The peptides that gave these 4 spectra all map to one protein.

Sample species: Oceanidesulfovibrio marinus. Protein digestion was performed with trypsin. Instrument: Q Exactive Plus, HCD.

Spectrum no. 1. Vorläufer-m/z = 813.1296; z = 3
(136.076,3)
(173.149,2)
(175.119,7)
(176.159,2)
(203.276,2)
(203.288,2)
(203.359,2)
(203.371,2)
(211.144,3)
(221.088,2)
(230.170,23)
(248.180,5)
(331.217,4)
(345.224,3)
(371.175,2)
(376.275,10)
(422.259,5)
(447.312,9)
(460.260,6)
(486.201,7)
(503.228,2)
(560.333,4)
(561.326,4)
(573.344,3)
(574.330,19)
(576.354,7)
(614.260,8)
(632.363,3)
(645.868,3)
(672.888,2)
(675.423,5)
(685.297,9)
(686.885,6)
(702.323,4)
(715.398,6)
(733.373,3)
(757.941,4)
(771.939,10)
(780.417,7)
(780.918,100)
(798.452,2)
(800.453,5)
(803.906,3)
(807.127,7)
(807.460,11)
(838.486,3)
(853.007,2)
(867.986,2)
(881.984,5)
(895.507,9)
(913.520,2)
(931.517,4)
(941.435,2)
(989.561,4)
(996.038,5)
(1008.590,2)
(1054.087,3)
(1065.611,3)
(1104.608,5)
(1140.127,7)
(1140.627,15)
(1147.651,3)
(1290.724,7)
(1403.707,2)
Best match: [+229.1629]-TELC[+57.0215]GK[+229.1629]PQGLGYVEAK[+229.1629]
Certainty: very high, 99%
Peak annotations: 136.08 = immonium Y, 230.17 = tag ion, 331.22 = b1, 376.28 = y1, 447.31 = y2, 460.26 = b2, 573.34 = b3, 574.33 = b6++, 576.35 = y3, 645.87 = y10++, 675.42 = y4, 686.89 = b8++, 715.40 = b9++, 733.37 = b4, 771.94 = b10++, 800.45 = b11++, 807.13 = prec-H2O+++, 807.46 = prec-NH3+++, 838.49 = y5, 853.01 = y12++, 881.98 = b12++, 895.51 = y6, 931.52 = b13++, 989.56 = y14++, 996.04 = b14++, 1008.59 = y7, 1054.09 = y15++, 1065.61 = y8, 1147.65 = b6, 1290.72 = y10

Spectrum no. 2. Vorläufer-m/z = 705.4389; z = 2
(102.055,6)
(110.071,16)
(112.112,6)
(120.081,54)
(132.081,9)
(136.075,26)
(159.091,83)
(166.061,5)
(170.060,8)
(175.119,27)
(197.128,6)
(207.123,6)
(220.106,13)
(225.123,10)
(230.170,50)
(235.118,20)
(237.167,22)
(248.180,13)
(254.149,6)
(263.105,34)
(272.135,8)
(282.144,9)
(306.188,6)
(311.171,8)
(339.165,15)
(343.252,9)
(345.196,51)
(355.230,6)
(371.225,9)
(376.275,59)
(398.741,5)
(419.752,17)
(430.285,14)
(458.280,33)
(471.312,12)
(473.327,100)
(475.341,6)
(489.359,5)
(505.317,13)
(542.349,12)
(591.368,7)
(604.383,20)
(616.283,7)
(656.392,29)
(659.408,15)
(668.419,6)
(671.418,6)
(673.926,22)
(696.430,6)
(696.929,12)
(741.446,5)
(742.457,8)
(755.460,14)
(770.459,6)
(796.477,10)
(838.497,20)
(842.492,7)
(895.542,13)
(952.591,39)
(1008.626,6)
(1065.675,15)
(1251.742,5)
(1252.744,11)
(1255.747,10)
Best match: [+229.1629]-DLPLAGVILNR
Certainty: very high, 99%
Peak annotations: 175.12 = y1, 230.17 = tag ion, 272.14 = y2-NH3, 345.20 = b1, 430.29 = a2, 458.28 = b2, 668.42 = b4, 671.42 = y6, 696.43 = prec-H2O++, 696.93 = prec-NH3++, 742.46 = y7, 796.48 = b6, 895.54 = b7, 952.59 = y9, 1008.63 = b8, 1065.68 = y10

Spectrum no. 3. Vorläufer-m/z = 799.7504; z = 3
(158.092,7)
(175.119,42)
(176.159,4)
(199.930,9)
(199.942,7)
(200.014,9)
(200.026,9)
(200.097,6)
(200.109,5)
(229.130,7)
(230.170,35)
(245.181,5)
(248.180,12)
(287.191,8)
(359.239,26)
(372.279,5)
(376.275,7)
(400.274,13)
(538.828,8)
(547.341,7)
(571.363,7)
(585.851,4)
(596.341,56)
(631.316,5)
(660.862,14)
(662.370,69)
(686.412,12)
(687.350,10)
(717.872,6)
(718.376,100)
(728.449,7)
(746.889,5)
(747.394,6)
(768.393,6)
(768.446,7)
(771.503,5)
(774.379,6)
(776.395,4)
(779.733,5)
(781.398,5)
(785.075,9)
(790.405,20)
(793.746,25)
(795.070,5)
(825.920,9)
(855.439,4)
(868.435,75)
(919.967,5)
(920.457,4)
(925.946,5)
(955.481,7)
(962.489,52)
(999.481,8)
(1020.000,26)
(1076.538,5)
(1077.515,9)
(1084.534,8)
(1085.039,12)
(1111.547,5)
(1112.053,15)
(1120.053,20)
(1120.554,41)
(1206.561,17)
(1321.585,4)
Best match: [+229.1629]-GLFDGK[+229.1629]DEDGSASTAELAR
Certainty: very high, 99%
Peak annotations: 158.09 = y1-NH3, 175.12 = y1, 229.13 = y2-NH3, 230.17 = tag ion, 287.19 = b1, 359.24 = y3, 372.28 = a2, 400.27 = b2, 538.83 = b6++, 547.34 = b3, 596.34 = b7++, 660.86 = b8++, 662.37 = b4, 718.38 = b9++, 746.89 = b10++, 747.39 = y7, 781.40 = b11-H2O++, 790.41 = b11++, 793.75 = prec-H2O+++, 825.92 = b12++, 868.44 = y15++, 919.97 = b14++, 925.95 = y16++, 955.48 = b15++, 962.49 = y10, 999.48 = y17++, 1020.00 = b16++, 1076.54 = b17++, 1077.52 = y11, 1112.05 = b18++, 1206.56 = y12, 1321.59 = y13

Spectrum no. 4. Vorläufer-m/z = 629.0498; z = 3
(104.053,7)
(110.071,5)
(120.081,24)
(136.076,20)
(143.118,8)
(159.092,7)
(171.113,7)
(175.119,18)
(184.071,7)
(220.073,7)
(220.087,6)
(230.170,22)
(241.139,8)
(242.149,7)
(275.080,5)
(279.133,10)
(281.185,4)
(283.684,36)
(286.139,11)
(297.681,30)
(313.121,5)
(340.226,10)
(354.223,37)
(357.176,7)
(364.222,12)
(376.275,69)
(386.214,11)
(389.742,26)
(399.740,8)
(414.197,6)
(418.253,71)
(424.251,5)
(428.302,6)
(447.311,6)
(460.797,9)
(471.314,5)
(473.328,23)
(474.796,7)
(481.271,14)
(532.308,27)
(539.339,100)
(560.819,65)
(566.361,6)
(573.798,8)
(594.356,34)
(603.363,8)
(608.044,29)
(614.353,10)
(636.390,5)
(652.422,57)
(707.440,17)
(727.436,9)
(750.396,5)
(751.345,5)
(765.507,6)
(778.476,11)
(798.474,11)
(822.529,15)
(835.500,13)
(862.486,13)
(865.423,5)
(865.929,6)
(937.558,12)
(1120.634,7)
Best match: [+229.1629]-GHGILAGLDGLLYK[+229.1629]
Certainty: very high, 99%
Peak annotations: 110.07 = immonium H, 136.08 = immonium Y, 143.12 = internal GI-CO, 171.11 = internal GI, 230.17 = tag ion, 241.14 = b3++, 242.15 = internal LAG, 286.14 = internal GLD, 297.68 = b4++, 354.22 = b5++, 357.18 = internal AGLD, 376.28 = y1, 389.74 = b6++, 418.25 = b7++, 424.25 = b2, 474.80 = b8++, 481.27 = b3, 532.31 = b9++, 539.34 = y2, 560.82 = b10++, 566.36 = a4, 594.36 = b4, 652.42 = y3, 707.44 = b5, 765.51 = y4, 778.48 = b6, 822.53 = y5, 835.50 = b7, 937.56 = y6, 1120.63 = b10

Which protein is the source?
Cobyrinate a,c-diamide synthase (cbiA, A0ABX6NJ58).

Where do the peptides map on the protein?
GLFDGKDEDGSASTAELAR (101-119), DLPLAGVILNR (151-161), TELCGKPQGLGYVEAK (369-384), GHGILAGLDGLLYK (425-438).

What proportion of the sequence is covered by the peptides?
In residues: 60 of 479, or 13%.